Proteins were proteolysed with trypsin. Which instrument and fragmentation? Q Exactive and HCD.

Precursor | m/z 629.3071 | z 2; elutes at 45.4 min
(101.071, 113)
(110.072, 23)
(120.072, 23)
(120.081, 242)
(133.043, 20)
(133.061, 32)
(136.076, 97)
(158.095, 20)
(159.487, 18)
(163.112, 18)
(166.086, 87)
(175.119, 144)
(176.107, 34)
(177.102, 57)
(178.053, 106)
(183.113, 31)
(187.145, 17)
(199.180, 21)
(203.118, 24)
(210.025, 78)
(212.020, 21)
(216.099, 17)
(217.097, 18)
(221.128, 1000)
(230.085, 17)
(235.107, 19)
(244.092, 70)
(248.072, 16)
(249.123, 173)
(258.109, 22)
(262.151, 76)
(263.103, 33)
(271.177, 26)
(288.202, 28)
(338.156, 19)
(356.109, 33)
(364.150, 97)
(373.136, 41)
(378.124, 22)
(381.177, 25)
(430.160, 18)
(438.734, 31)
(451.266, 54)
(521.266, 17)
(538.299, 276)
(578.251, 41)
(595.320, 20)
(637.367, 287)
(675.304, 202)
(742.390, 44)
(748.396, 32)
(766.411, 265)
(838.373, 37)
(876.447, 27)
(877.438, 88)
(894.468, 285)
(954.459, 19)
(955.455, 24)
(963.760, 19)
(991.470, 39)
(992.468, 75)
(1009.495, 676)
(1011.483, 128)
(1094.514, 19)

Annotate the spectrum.
175.119	y1 +R
288.202	y2 +L
451.266	y3 +Y
538.299	y4 +S
637.367	y5 +V
766.411	y6 +E
894.468	y7 +Q
1009.495	y8 +D
249.123	b2 +TF
364.150	b3 +D
158.095	y1-NH3
271.177	y2-NH3
748.396	y6-H2O
877.438	y7-NH3
438.734	y7-H2O^2
992.468	y8-NH3
221.128	a2
216.099	int DQ-CO
235.107	int FD-CO
244.092	int DQ
258.109	int QE
263.103	int FD
373.136	int DQE
101.071	immonium Q
120.081	immonium F
136.076	immonium Y

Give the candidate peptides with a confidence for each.
TFDQEVSYLR
Match confidence: 99%